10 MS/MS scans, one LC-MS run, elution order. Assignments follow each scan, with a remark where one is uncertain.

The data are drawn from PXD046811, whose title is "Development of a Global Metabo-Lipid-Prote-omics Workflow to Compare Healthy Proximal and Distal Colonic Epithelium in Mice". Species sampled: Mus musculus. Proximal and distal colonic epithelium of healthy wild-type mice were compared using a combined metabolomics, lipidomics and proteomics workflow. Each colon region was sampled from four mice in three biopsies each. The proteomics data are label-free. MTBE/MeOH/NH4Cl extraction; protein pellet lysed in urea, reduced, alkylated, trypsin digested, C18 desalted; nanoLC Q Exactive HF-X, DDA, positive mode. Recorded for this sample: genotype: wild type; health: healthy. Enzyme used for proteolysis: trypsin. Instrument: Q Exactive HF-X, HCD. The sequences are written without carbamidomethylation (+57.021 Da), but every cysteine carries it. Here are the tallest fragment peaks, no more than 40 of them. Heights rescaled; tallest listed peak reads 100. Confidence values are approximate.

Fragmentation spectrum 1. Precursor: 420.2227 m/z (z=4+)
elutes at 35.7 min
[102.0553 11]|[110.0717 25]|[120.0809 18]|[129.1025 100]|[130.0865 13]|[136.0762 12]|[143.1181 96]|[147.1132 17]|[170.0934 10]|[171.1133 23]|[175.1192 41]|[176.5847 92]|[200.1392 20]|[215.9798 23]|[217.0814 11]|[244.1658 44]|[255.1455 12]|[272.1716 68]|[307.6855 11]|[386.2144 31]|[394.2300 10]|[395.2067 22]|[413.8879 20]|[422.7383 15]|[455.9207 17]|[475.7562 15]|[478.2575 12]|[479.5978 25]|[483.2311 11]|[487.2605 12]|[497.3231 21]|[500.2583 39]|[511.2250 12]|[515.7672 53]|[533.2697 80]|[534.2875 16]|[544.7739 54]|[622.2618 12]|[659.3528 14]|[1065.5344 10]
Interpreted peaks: {"y(1)": 175.1192, "y(2)": 272.1716, "y(3)": 386.2144, "y(4)": 500.2583, "b(8)++": 475.7562, "b(9)": 1065.5344, "b(9)++": 533.2697, "y(2)-NH3": 255.1455, "y(4)-NH3": 483.2311, "imm E": 102.0553, "imm H": 110.0717}
Candidate: VKQHQESLDINNPR [fairly high]
Intensity explained: 30%; Backbone bonds with an ion: 6 of 13; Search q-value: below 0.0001

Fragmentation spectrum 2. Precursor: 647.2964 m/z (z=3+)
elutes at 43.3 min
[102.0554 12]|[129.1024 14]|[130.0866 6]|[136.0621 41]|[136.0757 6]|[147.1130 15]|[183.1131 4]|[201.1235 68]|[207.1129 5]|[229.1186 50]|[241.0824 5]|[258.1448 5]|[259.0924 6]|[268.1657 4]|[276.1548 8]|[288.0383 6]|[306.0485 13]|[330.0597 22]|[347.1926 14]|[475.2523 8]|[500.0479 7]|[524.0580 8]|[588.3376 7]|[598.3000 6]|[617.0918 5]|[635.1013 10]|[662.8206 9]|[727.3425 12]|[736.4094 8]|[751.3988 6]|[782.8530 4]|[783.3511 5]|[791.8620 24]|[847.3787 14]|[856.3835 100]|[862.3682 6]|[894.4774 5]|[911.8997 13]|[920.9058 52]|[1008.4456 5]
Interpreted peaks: {"y(1)": 147.1130, "y(2)": 276.1548, "y(3)": 347.1926, "y(4)": 475.2523, "y(5)": 588.3376, "y(6)": 751.3988, "y(9)++": 598.3000, "y(10)++": 662.8206, "y(11)++": 727.3425, "y(12)++": 791.8620, "y(13)++": 856.3835, "y(14)++": 920.9058, "b(2)": 229.1186, "y(1)-H2O": 129.1024, "y(1)-NH3": 130.0866, "y(2)-H2O": 258.1448, "y(12)-H2O++": 782.8530, "y(12)-NH3++": 783.3511, "y(13)-H2O++": 847.3787, "y(14)-H2O++": 911.8997, "a(2)": 201.1235, "int(EE-H2O)": 241.0824, "int(EE)": 259.0924, "imm E": 102.0554, "imm Y": 136.0757}
Candidate: VEEEEERCQYLQAEK [high]
Intensity explained: 76%; Backbone bonds with an ion: 12 of 14; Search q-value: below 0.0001

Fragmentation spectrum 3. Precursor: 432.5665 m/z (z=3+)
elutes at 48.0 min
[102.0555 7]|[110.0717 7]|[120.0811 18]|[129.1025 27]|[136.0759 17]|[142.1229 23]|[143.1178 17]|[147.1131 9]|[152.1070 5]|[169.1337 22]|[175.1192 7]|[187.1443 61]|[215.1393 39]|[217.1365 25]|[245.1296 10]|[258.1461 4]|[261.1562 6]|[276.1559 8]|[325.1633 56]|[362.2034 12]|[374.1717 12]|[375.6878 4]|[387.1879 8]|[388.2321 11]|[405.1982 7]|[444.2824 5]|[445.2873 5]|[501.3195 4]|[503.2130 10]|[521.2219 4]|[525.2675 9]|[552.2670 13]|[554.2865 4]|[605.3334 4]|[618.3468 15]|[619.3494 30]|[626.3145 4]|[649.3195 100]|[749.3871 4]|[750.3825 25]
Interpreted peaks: {"y(1)": 147.1131, "y(2)": 261.1562, "y(3)": 362.2034, "y(4)": 525.2675, "y(5)": 626.3145, "y(1)-H2O": 129.1025, "y(9)-H2O++": 554.2865, "a(2)": 143.1178, "imm E": 102.0555, "imm Y": 136.0759}
Candidate: GLKLEETYTNK [fairly high]
Intensity explained: 17%; Backbone bonds with an ion: 5 of 10; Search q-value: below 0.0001

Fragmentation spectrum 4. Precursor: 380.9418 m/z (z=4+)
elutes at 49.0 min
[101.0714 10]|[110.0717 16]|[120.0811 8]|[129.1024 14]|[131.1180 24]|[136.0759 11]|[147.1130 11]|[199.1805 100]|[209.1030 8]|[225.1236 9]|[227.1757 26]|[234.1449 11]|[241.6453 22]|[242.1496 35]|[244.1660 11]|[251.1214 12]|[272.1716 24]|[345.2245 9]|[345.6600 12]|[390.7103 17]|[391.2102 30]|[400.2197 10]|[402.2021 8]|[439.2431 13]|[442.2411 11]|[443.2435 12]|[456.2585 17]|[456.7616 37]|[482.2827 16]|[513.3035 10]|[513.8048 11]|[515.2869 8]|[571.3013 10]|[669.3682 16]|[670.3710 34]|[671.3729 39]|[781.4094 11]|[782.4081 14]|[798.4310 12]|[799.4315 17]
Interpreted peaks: {"y(2)": 272.1716, "b(2)": 209.1030, "b(6)++": 345.6600, "b(7)++": 402.2021, "imm H": 110.0717, "imm Y": 136.0759}
Candidate: HACHALLYAPDPR [fairly high]
Intensity explained: 11%; Backbone bonds with an ion: 4 of 12; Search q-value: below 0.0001

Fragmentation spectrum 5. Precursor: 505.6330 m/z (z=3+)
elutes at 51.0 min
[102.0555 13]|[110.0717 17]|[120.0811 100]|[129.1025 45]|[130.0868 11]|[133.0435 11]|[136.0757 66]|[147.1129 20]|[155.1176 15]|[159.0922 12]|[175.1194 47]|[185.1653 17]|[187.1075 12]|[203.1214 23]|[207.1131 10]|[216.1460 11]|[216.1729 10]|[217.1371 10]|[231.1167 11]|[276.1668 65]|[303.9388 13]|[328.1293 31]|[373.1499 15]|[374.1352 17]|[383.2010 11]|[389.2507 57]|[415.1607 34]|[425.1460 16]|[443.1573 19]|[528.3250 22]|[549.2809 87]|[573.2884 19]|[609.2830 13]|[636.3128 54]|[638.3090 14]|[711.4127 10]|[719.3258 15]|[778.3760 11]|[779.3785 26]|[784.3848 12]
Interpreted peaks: {"y(1)": 175.1194, "y(5)": 528.3250, "b(7)": 711.4127, "imm Y": 136.0757}
Candidate: KANVNLAYLGAKPR [low]

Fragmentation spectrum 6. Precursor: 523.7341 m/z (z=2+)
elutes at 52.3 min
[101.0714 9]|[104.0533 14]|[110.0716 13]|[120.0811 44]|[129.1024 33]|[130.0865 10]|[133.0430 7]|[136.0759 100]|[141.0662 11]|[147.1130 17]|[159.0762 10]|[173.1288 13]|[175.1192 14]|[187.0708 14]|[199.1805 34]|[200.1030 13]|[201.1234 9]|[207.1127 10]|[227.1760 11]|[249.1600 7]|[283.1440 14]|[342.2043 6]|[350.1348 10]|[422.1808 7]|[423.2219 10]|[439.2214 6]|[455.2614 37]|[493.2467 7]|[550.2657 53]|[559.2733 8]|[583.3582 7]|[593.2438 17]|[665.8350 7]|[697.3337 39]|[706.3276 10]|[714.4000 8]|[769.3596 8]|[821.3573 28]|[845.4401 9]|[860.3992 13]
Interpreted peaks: {"y(1)": 147.1130, "y(4)": 493.2467, "y(5)": 550.2657, "y(6)": 697.3337, "y(7)": 860.3992, "b(2)": 187.0708, "b(3)": 350.1348, "y(1)-H2O": 129.1024, "y(1)-NH3": 130.0865, "a(2)": 159.0762, "imm F": 120.0811, "imm C(cam)": 133.0430, "imm Y": 136.0759}
Candidate: ADYFGSCVK [high]
Intensity explained: 51%; Backbone bonds with an ion: 5 of 8; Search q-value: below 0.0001

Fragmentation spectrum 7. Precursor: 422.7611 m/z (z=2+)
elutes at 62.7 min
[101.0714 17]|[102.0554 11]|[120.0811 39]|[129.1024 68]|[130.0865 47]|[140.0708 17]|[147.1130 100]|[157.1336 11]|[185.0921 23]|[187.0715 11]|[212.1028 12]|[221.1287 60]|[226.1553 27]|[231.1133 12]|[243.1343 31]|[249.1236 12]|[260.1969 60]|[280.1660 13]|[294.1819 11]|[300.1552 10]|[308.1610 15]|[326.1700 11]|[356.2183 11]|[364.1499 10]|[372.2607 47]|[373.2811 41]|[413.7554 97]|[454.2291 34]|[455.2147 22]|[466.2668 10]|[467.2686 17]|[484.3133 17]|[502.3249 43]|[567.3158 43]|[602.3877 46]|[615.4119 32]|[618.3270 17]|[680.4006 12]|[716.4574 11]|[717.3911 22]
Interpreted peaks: {"y(1)": 147.1130, "y(2)": 260.1969, "y(3)": 373.2811, "y(4)": 502.3249, "y(5)": 615.4119, "y(6)": 716.4574, "y(1)-H2O": 129.1024, "y(1)-NH3": 130.0865, "y(4)-H2O": 484.3133, "b(2)-H2O": 212.1028, "b(3)-NH3": 326.1700, "b(4)-H2O": 454.2291, "b(4)-NH3": 455.2147, "b(5)-H2O": 567.3158, "b(6)-H2O": 680.4006, "a(1)": 101.0714, "precursor-H2O++": 413.7554, "int(LE)": 243.1343, "int(LEI)": 356.2183, "imm E": 102.0554}
Candidate: QTLEILK [high]
Intensity explained: 63%; Backbone bonds with an ion: 6 of 6

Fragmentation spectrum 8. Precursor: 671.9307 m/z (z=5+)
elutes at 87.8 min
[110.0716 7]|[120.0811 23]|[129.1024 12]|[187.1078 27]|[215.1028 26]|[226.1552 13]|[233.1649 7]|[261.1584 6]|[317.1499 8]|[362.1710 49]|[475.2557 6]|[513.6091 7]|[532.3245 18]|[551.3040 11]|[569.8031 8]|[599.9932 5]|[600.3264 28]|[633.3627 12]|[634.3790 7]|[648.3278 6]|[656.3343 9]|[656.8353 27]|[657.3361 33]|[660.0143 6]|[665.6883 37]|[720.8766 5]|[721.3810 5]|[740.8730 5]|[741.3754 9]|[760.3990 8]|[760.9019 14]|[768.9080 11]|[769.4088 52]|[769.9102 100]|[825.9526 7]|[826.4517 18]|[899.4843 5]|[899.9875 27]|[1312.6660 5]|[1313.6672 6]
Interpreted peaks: {"y(2)": 261.1584, "y(1)-H2O": 129.1024, "imm H": 110.0716, "imm F": 120.0811}
Candidate: DREEEKGIELAYLQQLHSQHEDWFINK [low]

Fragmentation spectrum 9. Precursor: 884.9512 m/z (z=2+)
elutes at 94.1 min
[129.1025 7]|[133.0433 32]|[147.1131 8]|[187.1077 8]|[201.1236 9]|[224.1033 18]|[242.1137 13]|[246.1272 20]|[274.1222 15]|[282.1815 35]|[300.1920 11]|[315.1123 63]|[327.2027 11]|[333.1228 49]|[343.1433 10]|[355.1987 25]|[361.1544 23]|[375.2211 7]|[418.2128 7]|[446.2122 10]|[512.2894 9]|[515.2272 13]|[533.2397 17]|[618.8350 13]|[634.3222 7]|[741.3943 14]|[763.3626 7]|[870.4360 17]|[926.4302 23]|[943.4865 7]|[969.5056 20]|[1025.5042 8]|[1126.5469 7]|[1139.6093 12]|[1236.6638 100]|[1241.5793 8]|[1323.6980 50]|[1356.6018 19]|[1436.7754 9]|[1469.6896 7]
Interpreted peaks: {"y(1)": 147.1131, "y(4)": 512.2894, "y(6)": 741.3943, "y(7)": 870.4360, "y(8)": 969.5056, "y(10)": 1139.6093, "y(11)": 1236.6638, "y(11)++": 618.8350, "y(12)": 1323.6980, "y(13)": 1436.7754, "b(3)": 333.1228, "b(4)": 446.2122, "b(5)": 533.2397, "y(1)-H2O": 129.1025, "b(3)-H2O": 315.1123, "b(5)-H2O": 515.2272, "a(4)": 418.2128, "int(IS)": 201.1236, "int(SPG-H2O)": 224.1033, "int(SPG)": 242.1137, "int(CI-CO)": 246.1272, "int(CI)": 274.1222, "int(CIS-H2O)": 343.1433, "int(ISPG)": 355.1987, "int(CIS)": 361.1544, "imm C(cam)": 133.0433}
Candidate: ATCISPGLVETQFAFK [high]
Intensity explained: 78%; Backbone bonds with an ion: 9 of 15; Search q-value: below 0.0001

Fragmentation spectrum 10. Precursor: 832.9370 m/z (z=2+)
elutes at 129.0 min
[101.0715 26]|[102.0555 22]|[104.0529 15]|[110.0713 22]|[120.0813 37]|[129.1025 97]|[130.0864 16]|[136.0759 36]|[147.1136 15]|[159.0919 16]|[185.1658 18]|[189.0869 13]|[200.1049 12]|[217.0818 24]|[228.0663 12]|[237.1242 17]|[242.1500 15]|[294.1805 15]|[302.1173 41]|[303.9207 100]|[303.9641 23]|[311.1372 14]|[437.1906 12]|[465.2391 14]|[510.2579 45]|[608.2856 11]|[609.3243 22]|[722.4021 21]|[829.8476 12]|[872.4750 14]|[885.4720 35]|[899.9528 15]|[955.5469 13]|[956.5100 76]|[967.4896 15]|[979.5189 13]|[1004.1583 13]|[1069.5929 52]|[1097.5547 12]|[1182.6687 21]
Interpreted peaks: {"y(1)": 147.1136, "y(2)": 294.1805, "y(4)": 510.2579, "y(5)": 609.3243, "y(6)": 722.4021, "y(7)": 885.4720, "y(8)": 956.5100, "y(9)": 1069.5929, "y(10)": 1182.6687, "y(1)-H2O": 129.1025, "y(1)-NH3": 130.0864, "b(3)-H2O": 302.1173, "int(ST)": 189.0869, "int(SE)": 217.0818, "imm E": 102.0555, "imm M": 104.0529, "imm F": 120.0813, "imm Y": 136.0759}
Candidate: MSTYLLAYIVSEFK [high]
Intensity explained: 59%; Backbone bonds with an ion: 9 of 13; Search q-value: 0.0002